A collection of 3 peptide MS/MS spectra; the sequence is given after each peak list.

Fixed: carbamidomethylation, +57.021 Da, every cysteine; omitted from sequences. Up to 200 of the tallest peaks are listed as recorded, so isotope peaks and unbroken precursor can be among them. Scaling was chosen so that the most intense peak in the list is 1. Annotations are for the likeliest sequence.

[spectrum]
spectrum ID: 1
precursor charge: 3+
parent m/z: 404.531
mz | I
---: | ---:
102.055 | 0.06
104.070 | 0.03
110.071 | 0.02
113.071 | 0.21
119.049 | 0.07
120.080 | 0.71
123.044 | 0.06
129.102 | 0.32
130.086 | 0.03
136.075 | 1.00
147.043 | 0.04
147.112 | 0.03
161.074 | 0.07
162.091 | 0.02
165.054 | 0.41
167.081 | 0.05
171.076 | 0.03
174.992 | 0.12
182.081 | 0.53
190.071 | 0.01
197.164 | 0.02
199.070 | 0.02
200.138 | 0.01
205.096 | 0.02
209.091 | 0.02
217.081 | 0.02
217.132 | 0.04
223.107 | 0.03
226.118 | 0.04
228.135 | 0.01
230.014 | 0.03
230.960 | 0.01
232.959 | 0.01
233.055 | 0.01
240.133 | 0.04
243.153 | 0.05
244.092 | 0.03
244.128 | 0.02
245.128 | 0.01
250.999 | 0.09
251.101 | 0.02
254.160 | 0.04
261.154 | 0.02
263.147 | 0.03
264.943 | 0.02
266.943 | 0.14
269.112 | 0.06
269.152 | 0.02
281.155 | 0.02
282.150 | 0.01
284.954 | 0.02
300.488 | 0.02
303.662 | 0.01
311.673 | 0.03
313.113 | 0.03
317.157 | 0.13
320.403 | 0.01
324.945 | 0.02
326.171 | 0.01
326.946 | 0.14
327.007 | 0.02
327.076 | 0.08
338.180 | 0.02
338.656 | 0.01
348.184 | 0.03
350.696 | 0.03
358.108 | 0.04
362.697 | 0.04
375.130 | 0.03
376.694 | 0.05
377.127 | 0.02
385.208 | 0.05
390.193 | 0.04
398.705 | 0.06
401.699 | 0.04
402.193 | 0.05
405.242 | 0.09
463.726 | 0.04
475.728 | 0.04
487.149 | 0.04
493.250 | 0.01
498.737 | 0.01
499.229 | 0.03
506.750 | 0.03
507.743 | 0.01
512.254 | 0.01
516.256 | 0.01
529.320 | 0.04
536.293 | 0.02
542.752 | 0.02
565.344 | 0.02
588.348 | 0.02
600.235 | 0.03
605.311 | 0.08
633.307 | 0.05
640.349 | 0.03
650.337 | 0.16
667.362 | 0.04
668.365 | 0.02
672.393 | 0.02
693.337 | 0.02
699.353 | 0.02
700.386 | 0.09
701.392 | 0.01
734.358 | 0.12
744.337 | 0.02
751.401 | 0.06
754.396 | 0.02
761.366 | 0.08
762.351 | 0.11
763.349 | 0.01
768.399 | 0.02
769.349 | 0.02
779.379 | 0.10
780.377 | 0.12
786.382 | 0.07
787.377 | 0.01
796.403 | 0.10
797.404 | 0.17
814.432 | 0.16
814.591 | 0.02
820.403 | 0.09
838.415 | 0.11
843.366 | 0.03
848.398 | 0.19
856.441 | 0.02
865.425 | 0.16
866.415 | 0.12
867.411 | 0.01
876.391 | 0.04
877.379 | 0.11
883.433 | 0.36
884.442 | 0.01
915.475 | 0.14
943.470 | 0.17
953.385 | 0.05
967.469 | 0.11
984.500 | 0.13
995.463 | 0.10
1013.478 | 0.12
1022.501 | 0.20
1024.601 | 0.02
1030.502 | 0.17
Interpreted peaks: 182.081 y1 +Y | 269.112 y2 +S | 245.128 b2 +FP | 529.320 b4 +RK | 700.386 b6 +GN | 350.696 b6++ | 814.432 b7 +N | 943.470 b8 +E | 1030.502 b9 +S | 251.101 y2-H2O | 797.404 b7-NH3 | 463.726 b8-NH3++ | 1013.478 b9-NH3 | 506.750 b9-H2O++ | 217.132 a2 | 672.393 a6 | 915.475 a8 | 667.362 internal PRKGNN | 102.055 imm. E | 120.080 imm. F | 136.075 imm. Y | 668.365 internal PRKGNN M+1 | 701.392 b6 M+1
Candidates:
  FPRKGNNESY (confidence 99%)
Elemental formula: C53H78N16O17; Calculated monoisotopic mass: 1210.5731 Da; Share of listed intensity explained: 35%; Protein match: 1,4-alpha-glucan-branching enzyme (GBE1, Q04446)

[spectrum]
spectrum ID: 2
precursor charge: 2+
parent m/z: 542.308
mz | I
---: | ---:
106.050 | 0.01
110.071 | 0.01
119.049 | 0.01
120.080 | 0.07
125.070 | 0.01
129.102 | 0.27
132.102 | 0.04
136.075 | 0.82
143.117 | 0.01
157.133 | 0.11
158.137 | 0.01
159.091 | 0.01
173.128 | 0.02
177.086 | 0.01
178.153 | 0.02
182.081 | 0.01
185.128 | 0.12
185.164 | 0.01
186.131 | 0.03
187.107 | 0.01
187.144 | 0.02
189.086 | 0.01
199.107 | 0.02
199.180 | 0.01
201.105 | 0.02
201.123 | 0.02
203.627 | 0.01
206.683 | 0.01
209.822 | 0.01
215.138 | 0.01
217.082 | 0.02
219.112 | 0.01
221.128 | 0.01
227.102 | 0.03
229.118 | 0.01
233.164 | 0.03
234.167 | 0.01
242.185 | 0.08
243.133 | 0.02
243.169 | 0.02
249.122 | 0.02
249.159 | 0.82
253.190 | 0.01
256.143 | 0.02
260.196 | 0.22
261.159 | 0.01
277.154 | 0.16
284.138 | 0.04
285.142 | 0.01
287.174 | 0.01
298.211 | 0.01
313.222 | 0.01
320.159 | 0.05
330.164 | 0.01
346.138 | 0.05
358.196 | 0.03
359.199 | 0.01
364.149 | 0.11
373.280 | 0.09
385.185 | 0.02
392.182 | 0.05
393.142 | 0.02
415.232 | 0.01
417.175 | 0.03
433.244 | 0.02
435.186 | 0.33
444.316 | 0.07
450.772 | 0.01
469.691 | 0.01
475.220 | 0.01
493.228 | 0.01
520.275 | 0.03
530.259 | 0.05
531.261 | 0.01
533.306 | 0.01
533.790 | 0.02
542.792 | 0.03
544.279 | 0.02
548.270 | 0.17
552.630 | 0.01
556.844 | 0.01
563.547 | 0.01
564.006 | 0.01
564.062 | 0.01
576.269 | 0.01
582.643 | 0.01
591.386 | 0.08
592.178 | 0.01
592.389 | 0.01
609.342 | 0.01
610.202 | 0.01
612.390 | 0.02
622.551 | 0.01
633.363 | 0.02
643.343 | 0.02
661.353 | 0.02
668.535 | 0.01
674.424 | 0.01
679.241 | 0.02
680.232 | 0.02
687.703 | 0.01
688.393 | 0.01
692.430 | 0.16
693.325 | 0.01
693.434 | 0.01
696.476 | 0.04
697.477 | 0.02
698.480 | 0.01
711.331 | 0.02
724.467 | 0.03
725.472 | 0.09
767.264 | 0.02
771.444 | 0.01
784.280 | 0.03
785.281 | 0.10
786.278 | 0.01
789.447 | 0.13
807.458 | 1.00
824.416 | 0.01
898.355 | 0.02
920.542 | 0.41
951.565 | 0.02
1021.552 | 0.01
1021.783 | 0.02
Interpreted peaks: 132.102 y1 +L | 260.196 y2 +K | 373.280 y3 +L | 444.316 y4 +A | 591.386 y5 +F | 692.430 y6 +T | 807.458 y7 +D | 920.542 y8 +L | 277.154 b2 +YL | 392.182 b3 +D | 493.228 b4 +T | 711.331 b6 +FA | 824.416 b7 +L | 242.185 y2-H2O | 243.169 y2-NH3 | 674.424 y6-H2O | 789.447 y7-H2O | 475.220 b4-H2O | 693.325 b6-H2O | 249.159 a2 | 533.306 precursor-H2O++ | 533.790 precursor-NH3++ | 157.133 internal AL-CO | 185.128 internal AL | 189.086 internal DT-CO | 201.123 internal LD-CO | 217.082 internal DT | 219.112 internal FA | 221.128 internal TF-CO | 229.118 internal LD | 249.122 internal TF | 313.222 internal ALK | 320.159 internal TFA | 330.164 internal LDT | 346.138 internal DTF-H2O | 364.149 internal DTF | 433.244 internal TFAL | 435.186 internal DTFA | 120.080 imm. F | 136.075 imm. Y | 158.137 internal AL-CO M+1 | 186.131 internal AL M+1 | 592.389 y5 M+1 | 693.434 y6 M+1
Candidates:
  YLDTFALKL (confidence 99%)
Elemental formula: C53H82N10O14; Calculated monoisotopic mass: 1082.6012 Da; Share of listed intensity explained: 74%; Protein match: Sorting nexin-30 (SNX30, Q5VWJ9)

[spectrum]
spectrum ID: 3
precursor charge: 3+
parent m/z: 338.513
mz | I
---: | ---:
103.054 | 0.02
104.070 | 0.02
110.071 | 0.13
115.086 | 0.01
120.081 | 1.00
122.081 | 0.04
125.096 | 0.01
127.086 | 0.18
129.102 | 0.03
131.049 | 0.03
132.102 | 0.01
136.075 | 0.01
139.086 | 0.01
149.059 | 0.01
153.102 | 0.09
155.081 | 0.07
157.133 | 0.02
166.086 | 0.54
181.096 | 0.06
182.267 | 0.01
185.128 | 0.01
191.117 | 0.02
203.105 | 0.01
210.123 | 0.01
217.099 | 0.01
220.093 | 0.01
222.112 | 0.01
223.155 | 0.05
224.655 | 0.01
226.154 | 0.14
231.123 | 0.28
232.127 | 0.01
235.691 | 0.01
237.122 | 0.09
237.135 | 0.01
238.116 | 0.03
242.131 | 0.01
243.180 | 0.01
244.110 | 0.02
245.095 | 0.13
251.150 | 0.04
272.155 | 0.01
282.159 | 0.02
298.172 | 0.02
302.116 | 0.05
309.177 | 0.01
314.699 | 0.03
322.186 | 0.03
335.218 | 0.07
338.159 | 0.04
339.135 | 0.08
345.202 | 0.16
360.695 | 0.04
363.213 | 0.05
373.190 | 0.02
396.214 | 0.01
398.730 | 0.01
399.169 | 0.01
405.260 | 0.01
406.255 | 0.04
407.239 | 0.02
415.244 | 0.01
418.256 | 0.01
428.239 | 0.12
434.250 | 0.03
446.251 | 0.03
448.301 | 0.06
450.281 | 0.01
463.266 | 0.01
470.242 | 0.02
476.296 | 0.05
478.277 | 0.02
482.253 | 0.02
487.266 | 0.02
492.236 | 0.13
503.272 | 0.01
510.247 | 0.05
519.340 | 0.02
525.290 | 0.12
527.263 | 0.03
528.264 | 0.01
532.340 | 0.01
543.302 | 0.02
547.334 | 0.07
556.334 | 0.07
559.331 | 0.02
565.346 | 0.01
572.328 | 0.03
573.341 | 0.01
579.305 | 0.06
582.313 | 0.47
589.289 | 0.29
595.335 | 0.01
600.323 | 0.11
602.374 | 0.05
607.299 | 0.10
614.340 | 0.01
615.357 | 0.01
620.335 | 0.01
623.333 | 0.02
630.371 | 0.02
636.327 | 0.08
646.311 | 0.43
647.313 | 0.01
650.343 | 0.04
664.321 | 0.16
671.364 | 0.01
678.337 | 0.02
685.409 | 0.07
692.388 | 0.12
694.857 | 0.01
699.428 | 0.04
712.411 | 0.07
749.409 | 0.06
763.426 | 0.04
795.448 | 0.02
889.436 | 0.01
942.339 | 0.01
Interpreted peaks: 166.086 y1 +F | 237.122 y2 +A | 487.266 y4 +HI | 615.357 y5 +K | 712.411 y6 +P | 155.081 b2 +GP | 302.116 b3 +M(+15.99) | 399.169 b4 +P | 527.263 b5 +K | 664.321 b6 +H | 795.448 y7-CH4SO | 470.242 y8-NH3++ | 238.116 b3-CH4SO | 463.266 b5-CH4SO | 600.323 b6-CH4SO | 646.311 b6-H2O | 127.086 a2 | 636.327 a6 | 157.133 internal IA-CO | 185.128 internal IA | 217.099 internal PM(+15.99)-CO | 223.155 internal HI-CO | 226.154 internal PK | 245.095 internal PM(+15.99) | 251.150 internal HI | 322.186 internal HIA | 363.213 internal PKH | 373.190 internal M(+15.99)PK | 450.281 internal KHIA | 476.296 internal PKHI | 510.247 internal M(+15.99)PKH | 547.334 internal PKHIA | 607.299 internal PM(+15.99)PKH | 110.071 imm. H | 120.081 imm. F | 528.264 b5 M+1 | 647.313 b6-H2O M+1
Candidates:
  GPM(+15.99)PKHIAF (confidence 99%)
Elemental formula: C47H72N12O11S; Calculated monoisotopic mass: 1012.5164 Da; Share of listed intensity explained: 53%; Protein match: Dehydrodolichyl diphosphate synthase complex subunit DHDDS (DHDDS, Q86SQ9)

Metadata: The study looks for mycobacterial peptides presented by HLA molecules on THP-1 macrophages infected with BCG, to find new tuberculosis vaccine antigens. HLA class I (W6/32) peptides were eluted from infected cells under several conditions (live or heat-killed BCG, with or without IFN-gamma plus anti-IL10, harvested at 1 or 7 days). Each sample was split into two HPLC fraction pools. The peptides went into the measurement without being digested by a protease. Instrument of acquisition: Orbitrap Fusion Lumos.